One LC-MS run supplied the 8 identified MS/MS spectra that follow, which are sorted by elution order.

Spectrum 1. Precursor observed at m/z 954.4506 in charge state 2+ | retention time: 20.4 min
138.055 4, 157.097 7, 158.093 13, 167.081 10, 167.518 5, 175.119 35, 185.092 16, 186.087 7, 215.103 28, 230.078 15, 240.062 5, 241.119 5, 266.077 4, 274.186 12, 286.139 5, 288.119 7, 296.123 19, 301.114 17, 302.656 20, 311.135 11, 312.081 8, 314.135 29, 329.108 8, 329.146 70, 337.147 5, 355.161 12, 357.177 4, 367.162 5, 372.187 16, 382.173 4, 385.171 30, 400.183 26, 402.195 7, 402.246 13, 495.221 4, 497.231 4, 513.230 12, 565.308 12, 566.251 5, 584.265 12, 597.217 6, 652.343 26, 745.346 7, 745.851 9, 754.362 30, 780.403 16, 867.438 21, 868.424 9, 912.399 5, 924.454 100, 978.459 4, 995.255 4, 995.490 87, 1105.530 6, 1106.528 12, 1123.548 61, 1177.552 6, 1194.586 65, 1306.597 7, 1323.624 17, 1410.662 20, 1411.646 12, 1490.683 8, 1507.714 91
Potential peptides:
- VDNAPSEAQAGSQSYQVR selected as M+1, probability 99%
Mods: none; Cleavages seen: 16 of 17; Residues whose order the peaks leave open: V1-D2
Interpreted peaks:
138.055 4 unknown, 157.097 7 int PS-CO, 158.093 13 y1-NH3, 167.081 10 int PS-H2O, 167.518 5 unknown, 175.119 35 y1, 185.092 16 int PS, 186.087 7 int NA, 215.103 28 b2, 230.078 15 int DN, 240.062 5 unknown, 241.119 5 unknown, 266.077 4 unknown, 274.186 12 y2, 286.139 5 unknown, 288.119 7 int SEA, 296.123 19 int PSE-H2O, 301.114 17 int DNA, 302.656 20 unknown, 311.135 11 b3-H2O, 312.081 8 unknown, 314.135 29 int PSE, 329.108 8 unknown, 329.146 70 b3, 337.147 5 unknown, 355.161 12 unknown, 357.177 4 unknown, 367.162 5 unknown, 372.187 16 a4, 382.173 4 b4-H2O, 385.171 30 int APSE, 400.183 26 b4, 402.195 7 unknown, 402.246 13 y3, 495.221 4 unknown, 497.231 4 b5, 513.230 12 int PSEAQ, 565.308 12 y4, 566.251 5 unknown, 584.265 12 b6, 597.217 6 unknown, 652.343 26 y5, 745.346 7 unknown, 745.851 9 y14-NH3 2+, 754.362 30 y14 2+, 780.403 16 y6, 867.438 21 y7, 868.424 9 unknown, 912.399 5 b9, 924.454 100 y8, 978.459 4 y9-NH3, 995.255 4 unknown, 995.490 87 y9, 1105.530 6 y10-H2O, 1106.528 12 y10-NH3, 1123.548 61 y10, 1177.552 6 y11-NH3, 1194.586 65 y11, 1306.597 7 y12-NH3, 1323.624 17 y12, 1410.662 20 y13, 1411.646 12 unknown, 1490.683 8 y14-NH3, 1507.714 91 y14

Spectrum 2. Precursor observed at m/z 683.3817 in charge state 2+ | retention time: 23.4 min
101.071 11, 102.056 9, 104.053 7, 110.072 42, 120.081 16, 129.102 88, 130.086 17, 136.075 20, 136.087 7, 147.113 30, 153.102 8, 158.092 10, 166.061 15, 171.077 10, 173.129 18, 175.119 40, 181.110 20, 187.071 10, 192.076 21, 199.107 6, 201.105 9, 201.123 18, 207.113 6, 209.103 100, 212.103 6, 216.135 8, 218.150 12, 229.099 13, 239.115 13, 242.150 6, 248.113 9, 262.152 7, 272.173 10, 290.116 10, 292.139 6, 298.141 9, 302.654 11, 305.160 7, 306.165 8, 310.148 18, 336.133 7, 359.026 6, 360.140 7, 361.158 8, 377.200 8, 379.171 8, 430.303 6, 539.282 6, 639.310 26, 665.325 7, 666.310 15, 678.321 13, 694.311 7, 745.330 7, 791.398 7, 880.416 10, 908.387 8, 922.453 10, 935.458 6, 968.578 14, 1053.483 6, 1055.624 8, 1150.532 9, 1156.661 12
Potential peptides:
- AHTSPEAIQLVAK selected as M+1, probability 99%
Mods: none; Cleavages seen: 7 of 12; Residues whose order the peaks leave open: A1-H2, P5-A7, I8-Q9, L10-V11
Interpreted peaks:
101.071 11 Imm-Q, 102.056 9 Imm-E, 104.053 7 unknown, 110.072 42 Imm-H, 120.081 16 unknown, 129.102 88 y1-H2O, 130.086 17 y1-NH3, 136.075 20 unknown, 136.087 7 unknown, 147.113 30 y1, 153.102 8 unknown, 158.092 10 unknown, 166.061 15 unknown, 171.077 10 unknown, 173.129 18 unknown, 175.119 40 unknown, 181.110 20 a2, 187.071 10 unknown, 192.076 21 unknown, 199.107 6 unknown, 201.105 9 unknown, 201.123 18 y2-NH3, 207.113 6 unknown, 209.103 100 b2, 212.103 6 unknown, 216.135 8 unknown, 218.150 12 y2, 229.099 13 unknown, 239.115 13 unknown, 242.150 6 unknown, 248.113 9 unknown, 262.152 7 unknown, 272.173 10 unknown, 290.116 10 unknown, 292.139 6 b3-H2O, 298.141 9 int PEA, 302.654 11 unknown, 305.160 7 unknown, 306.165 8 unknown, 310.148 18 b3, 336.133 7 unknown, 359.026 6 unknown, 360.140 7 unknown, 361.158 8 unknown, 377.200 8 unknown, 379.171 8 b4-H2O, 430.303 6 y4, 539.282 6 int PEAIQ, 639.310 26 unknown, 665.325 7 unknown, 666.310 15 unknown, 678.321 13 unknown, 694.311 7 b7, 745.330 7 unknown, 791.398 7 unknown, 880.416 10 unknown, 908.387 8 unknown, 922.453 10 unknown, 935.458 6 b9, 968.578 14 y9, 1053.483 6 unknown, 1055.624 8 unknown, 1150.532 9 unknown, 1156.661 12 y11

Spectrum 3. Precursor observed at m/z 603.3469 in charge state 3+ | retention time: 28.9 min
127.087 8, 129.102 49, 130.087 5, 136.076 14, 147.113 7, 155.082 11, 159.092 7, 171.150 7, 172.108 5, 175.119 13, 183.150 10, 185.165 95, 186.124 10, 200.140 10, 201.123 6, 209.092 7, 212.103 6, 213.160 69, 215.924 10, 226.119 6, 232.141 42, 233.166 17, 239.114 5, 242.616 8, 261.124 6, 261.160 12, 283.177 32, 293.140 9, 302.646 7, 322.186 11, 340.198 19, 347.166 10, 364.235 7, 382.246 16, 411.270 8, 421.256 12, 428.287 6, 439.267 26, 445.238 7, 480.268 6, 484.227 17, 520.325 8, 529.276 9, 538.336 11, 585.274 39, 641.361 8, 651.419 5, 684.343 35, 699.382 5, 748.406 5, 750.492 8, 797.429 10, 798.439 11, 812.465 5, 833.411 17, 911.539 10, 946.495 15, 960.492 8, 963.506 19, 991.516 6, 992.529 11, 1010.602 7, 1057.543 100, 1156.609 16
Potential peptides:
- VLVGPGKVPYIVTHDGR selected as M+1, probability 99%
Mods: none; Cleavages seen: 12 of 16; Residues whose order the peaks leave open: V1-L2, G4-K7
Interpreted peaks:
127.087 8 int GP-CO, 129.102 49 unknown, 130.087 5 unknown, 136.076 14 Imm-Y, 147.113 7 unknown, 155.082 11 int GP, 159.092 7 unknown, 171.150 7 unknown, 172.108 5 unknown, 175.119 13 y1, 183.150 10 unknown, 185.165 95 a2, 186.124 10 int GK, 200.140 10 unknown, 201.123 6 int VT, 209.092 7 unknown, 212.103 6 int GPG, 213.160 69 b2, 215.924 10 unknown, 226.119 6 unknown, 232.141 42 y2, 233.166 17 unknown, 239.114 5 int TH, 242.616 8 y4 2+, 261.124 6 int PY, 261.160 12 unknown, 283.177 32 int PGK, 293.140 9 y5 2+, 302.646 7 unknown, 322.186 11 unknown, 340.198 19 int GPGK, 347.166 10 y3, 364.235 7 unknown, 382.246 16 int PGKV, 411.270 8 unknown, 421.256 12 unknown, 428.287 6 unknown, 439.267 26 unknown, 445.238 7 unknown, 480.268 6 unknown, 484.227 17 y4, 520.325 8 unknown, 529.276 9 y9 2+, 538.336 11 unknown, 585.274 39 y5, 641.361 8 unknown, 651.419 5 b7, 684.343 35 y6, 699.382 5 unknown, 748.406 5 y14 2+, 750.492 8 b8, 797.429 10 y7, 798.439 11 y7 isotope, 812.465 5 unknown, 833.411 17 unknown, 911.539 10 unknown, 946.495 15 unknown, 960.492 8 y8, 963.506 19 unknown, 991.516 6 unknown, 992.529 11 unknown, 1010.602 7 b10, 1057.543 100 y9, 1156.609 16 y10

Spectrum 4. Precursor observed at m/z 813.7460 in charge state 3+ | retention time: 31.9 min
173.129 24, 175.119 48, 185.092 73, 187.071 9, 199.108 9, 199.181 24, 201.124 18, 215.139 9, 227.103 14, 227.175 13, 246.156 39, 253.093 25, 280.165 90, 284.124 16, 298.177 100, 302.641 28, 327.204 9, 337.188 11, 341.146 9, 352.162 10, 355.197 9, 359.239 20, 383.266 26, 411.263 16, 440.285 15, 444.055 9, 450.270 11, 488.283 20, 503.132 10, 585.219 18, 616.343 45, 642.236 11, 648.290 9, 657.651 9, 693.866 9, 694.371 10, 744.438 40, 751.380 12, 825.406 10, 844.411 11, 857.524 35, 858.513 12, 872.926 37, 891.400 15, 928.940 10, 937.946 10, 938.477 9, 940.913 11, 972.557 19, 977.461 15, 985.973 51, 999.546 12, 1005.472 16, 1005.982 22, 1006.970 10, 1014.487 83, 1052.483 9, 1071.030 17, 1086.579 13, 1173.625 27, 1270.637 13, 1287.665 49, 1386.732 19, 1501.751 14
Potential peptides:
- PSLLGPEGGEDVNSNDIKQEIAR selected as M+1, probability 99%
Mods: none; Cleavages seen: 19 of 22; Residues whose order the peaks leave open: P1-S2, P6-E7, G9-E10
Interpreted peaks:
173.129 24 int SL-CO, 175.119 48 y1, 185.092 73 b2, 187.071 9 int EG, 199.108 9 int PE-CO, 199.181 24 int LL-CO, 201.124 18 int SL, 215.139 9 unknown, 227.103 14 int PE, 227.175 13 int LL, 246.156 39 y2, 253.093 25 unknown, 280.165 90 b3-H2O, 284.124 16 int GPE, 298.177 100 b3, 302.641 28 unknown, 327.204 9 unknown, 337.188 11 unknown, 341.146 9 int GPEG, 352.162 10 unknown, 355.197 9 unknown, 359.239 20 y3, 383.266 26 a4, 411.263 16 b4, 440.285 15 unknown, 444.055 9 unknown, 450.270 11 b5-H2O, 488.283 20 y4, 503.132 10 unknown, 585.219 18 int PEGGED, 616.343 45 y5, 642.236 11 unknown, 648.290 9 unknown, 657.651 9 unknown, 693.866 9 y12 2+, 694.371 10 b7, 744.438 40 y6, 751.380 12 y13 2+, 825.406 10 unknown, 844.411 11 y15 2+, 857.524 35 y7, 858.513 12 unknown, 872.926 37 y16 2+, 891.400 15 unknown, 928.940 10 y17-NH3 2+, 937.946 10 unknown, 938.477 9 unknown, 940.913 11 unknown, 972.557 19 y8, 977.461 15 y18-NH3 2+, 985.973 51 y18 2+, 999.546 12 unknown, 1005.472 16 y19-H2O 2+, 1005.982 22 y19-NH3 2+, 1006.970 10 unknown, 1014.487 83 y19 2+, 1052.483 9 b11, 1071.030 17 y20 2+, 1086.579 13 y9, 1173.625 27 y10, 1270.637 13 y11-NH3, 1287.665 49 y11, 1386.732 19 y12, 1501.751 14 y13

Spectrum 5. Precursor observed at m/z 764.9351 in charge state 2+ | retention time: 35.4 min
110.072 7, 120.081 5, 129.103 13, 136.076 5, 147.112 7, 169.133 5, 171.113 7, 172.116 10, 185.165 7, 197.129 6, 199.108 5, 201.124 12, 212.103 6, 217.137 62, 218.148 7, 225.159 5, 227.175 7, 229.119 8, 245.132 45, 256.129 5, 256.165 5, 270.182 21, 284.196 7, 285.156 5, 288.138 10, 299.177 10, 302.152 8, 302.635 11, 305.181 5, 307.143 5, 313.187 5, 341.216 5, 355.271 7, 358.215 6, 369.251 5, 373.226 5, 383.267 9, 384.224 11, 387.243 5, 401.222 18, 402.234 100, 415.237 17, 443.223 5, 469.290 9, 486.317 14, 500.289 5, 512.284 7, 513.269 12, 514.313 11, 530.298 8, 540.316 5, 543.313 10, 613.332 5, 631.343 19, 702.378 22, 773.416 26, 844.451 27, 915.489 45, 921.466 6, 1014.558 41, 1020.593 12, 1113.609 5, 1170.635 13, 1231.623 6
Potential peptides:
- MLLGVVAAAATQPSAK selected as M+1, probability 99%
Mods: none; Cleavages seen: 14 of 15; Residues whose order the peaks leave open: M1-L2
Interpreted peaks:
110.072 7 unknown, 120.081 5 unknown, 129.103 13 y1-H2O, 136.076 5 unknown, 147.112 7 y1, 169.133 5 unknown, 171.113 7 int LG, 172.116 10 unknown, 185.165 7 unknown, 197.129 6 unknown, 199.108 5 unknown, 201.124 12 y2-NH3, 212.103 6 unknown, 217.137 62 a2, 218.148 7 y2, 225.159 5 unknown, 227.175 7 int LL, 229.119 8 unknown, 245.132 45 b2, 256.129 5 int PSA, 256.165 5 int GVV, 270.182 21 int LGV, 284.196 7 int LLG, 285.156 5 int AAAA, 288.138 10 unknown, 299.177 10 unknown, 302.152 8 unknown, 302.635 11 unknown, 305.181 5 y3, 307.143 5 unknown, 313.187 5 int VAAA, 341.216 5 int VVAA, 355.271 7 unknown, 358.215 6 b3, 369.251 5 int LGVV, 373.226 5 unknown, 383.267 9 int LLGV, 384.224 11 y4-H2O, 387.243 5 a4, 401.222 18 unknown, 402.234 100 y4, 415.237 17 b4, 443.223 5 unknown, 469.290 9 unknown, 486.317 14 unknown, 500.289 5 unknown, 512.284 7 y5-H2O, 513.269 12 y5-NH3, 514.313 11 unknown, 530.298 8 y5, 540.316 5 unknown, 543.313 10 unknown, 613.332 5 y6-H2O, 631.343 19 y6, 702.378 22 y7, 773.416 26 y8, 844.451 27 y9, 915.489 45 y10, 921.466 6 unknown, 1014.558 41 y11, 1020.593 12 unknown, 1113.609 5 unknown, 1170.635 13 y13, 1231.623 6 unknown

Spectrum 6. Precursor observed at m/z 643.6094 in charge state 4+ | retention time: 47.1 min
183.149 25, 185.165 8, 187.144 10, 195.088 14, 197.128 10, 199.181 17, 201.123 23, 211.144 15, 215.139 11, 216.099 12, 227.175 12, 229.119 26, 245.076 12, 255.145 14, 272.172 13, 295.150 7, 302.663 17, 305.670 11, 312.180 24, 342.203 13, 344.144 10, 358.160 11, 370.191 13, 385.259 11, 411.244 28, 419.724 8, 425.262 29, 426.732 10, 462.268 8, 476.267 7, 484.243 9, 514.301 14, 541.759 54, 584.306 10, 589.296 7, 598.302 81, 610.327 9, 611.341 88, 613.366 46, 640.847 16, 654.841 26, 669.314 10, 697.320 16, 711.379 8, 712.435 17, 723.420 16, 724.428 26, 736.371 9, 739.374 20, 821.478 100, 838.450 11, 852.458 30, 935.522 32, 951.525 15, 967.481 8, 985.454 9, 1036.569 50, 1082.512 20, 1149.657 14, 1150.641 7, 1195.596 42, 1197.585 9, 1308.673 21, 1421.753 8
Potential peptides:
- LPQRLDEVEDLLITNPLWIHR selected as M+1, probability 99%
Mods: none; Cleavages seen: 14 of 20; Residues whose order the peaks leave open: L1-P2, Q3-D6, E9-D10, H20-R21
Interpreted peaks:
183.149 25 a2, 185.165 8 unknown, 187.144 10 int IT-CO, 195.088 14 unknown, 197.128 10 int IT-H2O, 199.181 17 int LL-CO, 201.123 23 int LD-CO, 211.144 15 b2, 215.139 11 int IT, 216.099 12 int TN, 227.175 12 int LL, 229.119 26 int LD, 245.076 12 int DE, 255.145 14 unknown, 272.172 13 unknown, 295.150 7 y2-NH3, 302.663 17 unknown, 305.670 11 unknown, 312.180 24 y2, 342.203 13 int DLL, 344.144 10 int DEV, 358.160 11 int LDE, 370.191 13 unknown, 385.259 11 unknown, 411.244 28 y6 2+, 419.724 8 unknown, 425.262 29 y3, 426.732 10 b7 2+, 462.268 8 unknown, 476.267 7 b8 2+, 484.243 9 unknown, 514.301 14 unknown, 541.759 54 unknown, 584.306 10 unknown, 589.296 7 b10-H2O 2+, 598.302 81 b10 2+, 610.327 9 int PQRLD, 611.341 88 y4, 613.366 46 unknown, 640.847 16 unknown, 654.841 26 b11 2+, 669.314 10 unknown, 697.320 16 unknown, 711.379 8 b12 2+, 712.435 17 unknown, 723.420 16 b6, 724.428 26 y5, 736.371 9 unknown, 739.374 20 int PQRLDE, 821.478 100 y6, 838.450 11 unknown, 852.458 30 b7, 935.522 32 y7, 951.525 15 b8, 967.481 8 unknown, 985.454 9 unknown, 1036.569 50 y8, 1082.512 20 unknown, 1149.657 14 y9, 1150.641 7 unknown, 1195.596 42 b10, 1197.585 9 unknown, 1308.673 21 b11, 1421.753 8 b12

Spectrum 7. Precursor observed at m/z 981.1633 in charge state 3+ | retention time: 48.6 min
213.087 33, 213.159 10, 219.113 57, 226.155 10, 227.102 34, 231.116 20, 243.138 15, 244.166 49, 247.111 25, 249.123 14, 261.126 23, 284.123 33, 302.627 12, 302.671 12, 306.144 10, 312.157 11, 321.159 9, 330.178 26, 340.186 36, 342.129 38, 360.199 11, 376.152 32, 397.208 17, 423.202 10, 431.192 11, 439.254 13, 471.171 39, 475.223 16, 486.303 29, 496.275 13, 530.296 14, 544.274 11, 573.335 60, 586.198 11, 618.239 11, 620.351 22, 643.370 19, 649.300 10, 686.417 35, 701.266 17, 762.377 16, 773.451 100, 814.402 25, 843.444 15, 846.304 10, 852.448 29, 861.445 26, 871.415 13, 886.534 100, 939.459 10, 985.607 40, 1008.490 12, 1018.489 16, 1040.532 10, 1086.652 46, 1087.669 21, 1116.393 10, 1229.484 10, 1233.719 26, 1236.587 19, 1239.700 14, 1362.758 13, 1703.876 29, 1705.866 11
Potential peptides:
- FAFGPELVM(+15.99)LDPDEEFTVLSLSGGKPK selected as M+2, probability 99%
Mods: oxidation on M9; Cleavages seen: 17 of 26; Residues whose order the peaks leave open: F1-A2, F3-G4, P5-E6, L10-D11, P12-E14, G23-K25, P26-K27
Interpreted peaks:
213.087 33 int DP, 213.159 10 int LV, 219.113 57 b2, 226.155 10 y2-H2O, 227.102 34 int PE, 231.116 20 unknown, 243.138 15 unknown, 244.166 49 y2, 247.111 25 int VM(+15.99), 249.123 14 int FT, 261.126 23 int M(+15.99)L, 284.123 33 int GPE, 302.627 12 unknown, 302.671 12 unknown, 306.144 10 unknown, 312.157 11 unknown, 321.159 9 unknown, 330.178 26 int SGGK, 340.186 36 int PEL, 342.129 38 int PDE, 360.199 11 unknown, 376.152 32 int M(+15.99)LD, 397.208 17 int GPEL, 423.202 10 b4, 431.192 11 int FGPE, 439.254 13 int PELV, 471.171 39 int PDEE, 475.223 16 int VM(+15.99)LD, 486.303 29 y5, 496.275 13 unknown, 530.296 14 unknown, 544.274 11 unknown, 573.335 60 y6, 586.198 11 unknown, 618.239 11 int PDEEF, 620.351 22 unknown, 643.370 19 unknown, 649.300 10 b6, 686.417 35 y7, 701.266 17 unknown, 762.377 16 b7, 773.451 100 y8, 814.402 25 unknown, 843.444 15 b8-H2O, 846.304 10 unknown, 852.448 29 y16 2+, 861.445 26 b8, 871.415 13 unknown, 886.534 100 y9, 939.459 10 unknown, 985.607 40 y10, 1008.490 12 b9, 1018.489 16 unknown, 1040.532 10 unknown, 1086.652 46 y11, 1087.669 21 unknown, 1116.393 10 unknown, 1229.484 10 unknown, 1233.719 26 y12, 1236.587 19 b11, 1239.700 14 unknown, 1362.758 13 y13, 1703.876 29 y16, 1705.866 11 unknown

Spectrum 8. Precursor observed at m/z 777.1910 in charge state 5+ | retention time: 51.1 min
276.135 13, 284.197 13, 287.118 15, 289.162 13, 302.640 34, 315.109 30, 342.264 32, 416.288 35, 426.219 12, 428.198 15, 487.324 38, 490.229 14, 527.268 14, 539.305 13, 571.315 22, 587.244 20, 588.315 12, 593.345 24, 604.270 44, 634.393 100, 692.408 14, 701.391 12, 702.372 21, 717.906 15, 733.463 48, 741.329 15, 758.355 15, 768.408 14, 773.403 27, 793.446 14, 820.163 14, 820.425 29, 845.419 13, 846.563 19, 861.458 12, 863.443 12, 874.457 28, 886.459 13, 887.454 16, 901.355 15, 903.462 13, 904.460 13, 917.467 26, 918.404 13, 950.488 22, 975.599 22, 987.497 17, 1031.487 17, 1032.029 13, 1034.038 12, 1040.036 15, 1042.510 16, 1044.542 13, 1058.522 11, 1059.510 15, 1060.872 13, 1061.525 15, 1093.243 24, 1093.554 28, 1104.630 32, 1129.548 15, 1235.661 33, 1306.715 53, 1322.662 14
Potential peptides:
- FDINNPGC(+57.02)IVYENHKLEDTWKAMEELVFAGLVK selected as M+2, probability 95%
Mods: carbamidomethylation on C8; Cleavages seen: 16 of 32; Residues whose order the peaks leave open: F1-N4, P6-G7, C8-I9, Y11-K15, L16-D18, T19-W20, E25-L26, G30-K33
Interpreted peaks:
276.135 13 int FAG, 284.197 13 unknown, 287.118 15 unknown, 289.162 13 unknown, 302.640 34 unknown, 315.109 30 unknown, 342.264 32 unknown, 416.288 35 y4, 426.219 12 unknown, 428.198 15 int PGC(+57.02)I, 487.324 38 y5, 490.229 14 b4, 527.268 14 int PGC(+57.02)IV, 539.305 13 unknown, 571.315 22 unknown, 587.244 20 b5-NH3, 588.315 12 unknown, 593.345 24 unknown, 604.270 44 b5, 634.393 100 y6, 692.408 14 unknown, 701.391 12 unknown, 702.372 21 unknown, 717.906 15 y13 2+, 733.463 48 y7, 741.329 15 b7-NH3, 758.355 15 b7, 768.408 14 unknown, 773.403 27 unknown, 793.446 14 unknown, 820.163 14 unknown, 820.425 29 unknown, 845.419 13 unknown, 846.563 19 unknown, 861.458 12 y15 2+, 863.443 12 unknown, 874.457 28 unknown, 886.459 13 unknown, 887.454 16 unknown, 901.355 15 b8-NH3, 903.462 13 unknown, 904.460 13 unknown, 917.467 26 y23 3+, 918.404 13 unknown, 950.488 22 y24 3+, 975.599 22 y9, 987.497 17 unknown, 1031.487 17 unknown, 1032.029 13 unknown, 1034.038 12 unknown, 1040.036 15 y18 2+, 1042.510 16 unknown, 1044.542 13 unknown, 1058.522 11 unknown, 1059.510 15 unknown, 1060.872 13 unknown, 1061.525 15 unknown, 1093.243 24 unknown, 1093.554 28 unknown, 1104.630 32 y10, 1129.548 15 unknown, 1235.661 33 y11, 1306.715 53 y12, 1322.662 14 unknown

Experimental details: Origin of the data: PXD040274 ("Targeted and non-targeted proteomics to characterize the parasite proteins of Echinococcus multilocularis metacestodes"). The biological source of the sample is Echinococcus multilocularis. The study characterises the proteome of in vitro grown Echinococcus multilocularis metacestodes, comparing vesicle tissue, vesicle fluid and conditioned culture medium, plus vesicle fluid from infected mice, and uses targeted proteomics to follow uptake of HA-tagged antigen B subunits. Recorded for this sample: material: metacestode vesicle tissue; method: nanoLC C18, Q Exactive, data-dependent label-free. Protease: trypsin. Fragmentation mode: HCD.